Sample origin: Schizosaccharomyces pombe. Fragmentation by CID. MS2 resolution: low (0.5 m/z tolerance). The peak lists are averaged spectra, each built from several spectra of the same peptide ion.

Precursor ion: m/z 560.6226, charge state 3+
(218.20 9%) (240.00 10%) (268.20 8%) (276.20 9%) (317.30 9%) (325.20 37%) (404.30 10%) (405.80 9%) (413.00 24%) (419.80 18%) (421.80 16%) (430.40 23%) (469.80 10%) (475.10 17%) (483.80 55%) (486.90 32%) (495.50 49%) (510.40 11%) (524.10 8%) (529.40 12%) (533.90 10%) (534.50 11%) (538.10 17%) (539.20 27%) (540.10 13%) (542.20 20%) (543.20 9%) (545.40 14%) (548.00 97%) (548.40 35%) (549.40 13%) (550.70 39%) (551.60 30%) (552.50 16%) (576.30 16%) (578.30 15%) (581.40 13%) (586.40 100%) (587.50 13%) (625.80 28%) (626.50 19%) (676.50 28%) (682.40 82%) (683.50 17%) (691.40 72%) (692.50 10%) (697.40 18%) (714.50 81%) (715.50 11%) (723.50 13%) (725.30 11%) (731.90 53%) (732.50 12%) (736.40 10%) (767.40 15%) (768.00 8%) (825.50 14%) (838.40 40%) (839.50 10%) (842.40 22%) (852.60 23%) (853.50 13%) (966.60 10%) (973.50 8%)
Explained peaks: y4 = 586.40 | y5 +K = 714.50 | y6 +K = 842.40 | y12²⁺ = 732.50 | b4 = 430.40 | b7 +HAS = 725.30 | b8 +L = 838.40 | b8²⁺ = 419.80 | b9 +K = 966.60 | b9²⁺ = 483.80 | b10²⁺ +K = 548.00 | y6-NH3 = 825.50 | y4+i = 587.50 | y5+i = 715.50 | b8+i = 839.50
First choice: SEVNHASLKKTYM(+15.99)R
Estimated probability: 99%
Calculated monoisotopic mass: 1678.8461 Da; Intensity explained: 34%; Cleavages seen: 6 of 13; Protein: Uncharacterized protein C6G9.15c (SPAC6G9.15c, Q92360); Protein's organism: Schizosaccharomyces pombe; Order not shown by the fragments: S1-E2, V3-N4, H5-S7, T11-R14